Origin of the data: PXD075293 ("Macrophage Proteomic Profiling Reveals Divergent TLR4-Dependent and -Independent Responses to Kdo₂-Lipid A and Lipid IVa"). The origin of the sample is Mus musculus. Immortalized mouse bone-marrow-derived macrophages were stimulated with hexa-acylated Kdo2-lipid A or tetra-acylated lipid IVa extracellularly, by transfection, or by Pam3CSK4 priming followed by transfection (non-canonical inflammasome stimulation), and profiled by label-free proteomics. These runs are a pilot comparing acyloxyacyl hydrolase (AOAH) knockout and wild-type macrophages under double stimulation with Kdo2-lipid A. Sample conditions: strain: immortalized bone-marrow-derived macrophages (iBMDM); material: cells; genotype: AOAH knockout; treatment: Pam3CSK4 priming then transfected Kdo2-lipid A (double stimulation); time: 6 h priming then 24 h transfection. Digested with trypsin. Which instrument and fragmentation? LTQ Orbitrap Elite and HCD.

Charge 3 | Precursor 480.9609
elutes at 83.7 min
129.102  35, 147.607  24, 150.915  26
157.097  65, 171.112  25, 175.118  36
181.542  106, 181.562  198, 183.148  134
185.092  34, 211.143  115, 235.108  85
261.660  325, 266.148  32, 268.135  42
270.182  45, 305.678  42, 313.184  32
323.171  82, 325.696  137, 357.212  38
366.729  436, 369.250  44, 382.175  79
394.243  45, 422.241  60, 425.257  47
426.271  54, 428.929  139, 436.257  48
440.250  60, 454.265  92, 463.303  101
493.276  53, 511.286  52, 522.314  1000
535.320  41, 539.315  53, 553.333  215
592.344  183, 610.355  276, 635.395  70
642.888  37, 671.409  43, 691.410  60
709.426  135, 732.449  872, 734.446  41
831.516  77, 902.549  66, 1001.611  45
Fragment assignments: 175.118 -> y1 | 425.257 -> y3 | 522.314 -> y4 | 261.660 -> y4^2+ | 732.449 -> y6 | 366.729 -> y6^2+ | 185.092 -> b2 | 709.426 -> b7 | 691.410 -> b7-H2O | 157.097 -> a2 | 270.182 -> a3 | 183.148 -> internal IP-CO | 211.143 -> internal IP
Candidate: PSLNAILIPPHLR (very weak); else PSLNAILPIPHLR (very weak)
Precursor neutral mass: 1439.861 Da